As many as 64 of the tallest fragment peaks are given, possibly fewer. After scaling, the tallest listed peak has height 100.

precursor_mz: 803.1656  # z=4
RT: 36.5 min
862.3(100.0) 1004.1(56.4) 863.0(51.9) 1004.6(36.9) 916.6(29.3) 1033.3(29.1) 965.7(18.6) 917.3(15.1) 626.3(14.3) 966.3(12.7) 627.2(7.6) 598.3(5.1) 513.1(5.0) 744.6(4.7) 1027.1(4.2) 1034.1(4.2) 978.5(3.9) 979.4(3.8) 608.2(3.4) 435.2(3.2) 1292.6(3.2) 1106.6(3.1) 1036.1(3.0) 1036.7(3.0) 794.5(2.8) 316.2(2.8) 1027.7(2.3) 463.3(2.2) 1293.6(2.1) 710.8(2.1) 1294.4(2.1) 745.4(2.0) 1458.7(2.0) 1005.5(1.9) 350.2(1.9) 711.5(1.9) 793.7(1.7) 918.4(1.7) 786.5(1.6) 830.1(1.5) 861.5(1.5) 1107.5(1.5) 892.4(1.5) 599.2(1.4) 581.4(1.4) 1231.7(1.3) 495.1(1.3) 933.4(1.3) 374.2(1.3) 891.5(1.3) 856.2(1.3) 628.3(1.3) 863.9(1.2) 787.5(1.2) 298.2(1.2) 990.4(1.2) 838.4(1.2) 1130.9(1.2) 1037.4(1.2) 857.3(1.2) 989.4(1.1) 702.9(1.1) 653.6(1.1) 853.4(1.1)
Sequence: TLISITQAKPESESSFLCASSDGILWNLAK [highly likely, 90%]
Elemental formula: C142H229N35O47S | Bond coverage: 5 of 29 | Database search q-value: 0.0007 | Organism: Homo sapiens
Identified fragments:
b19++ 1004.1
y16++ 863.0
b17++ 916.6
b12-H2O++ 626.3
y6 744.6
b10-NH3 1036.7
y5++ 316.2

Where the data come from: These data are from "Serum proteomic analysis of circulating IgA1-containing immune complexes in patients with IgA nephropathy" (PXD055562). Sample species: Homo sapiens. Sample conditions: material: blood serum; extract: polymeric IgA1 fraction. The proteins were cleaved with trypsin. Acquisition instrument: LTQ Orbitrap Velos. Expect fragment mass errors of up to 0.5 m/z.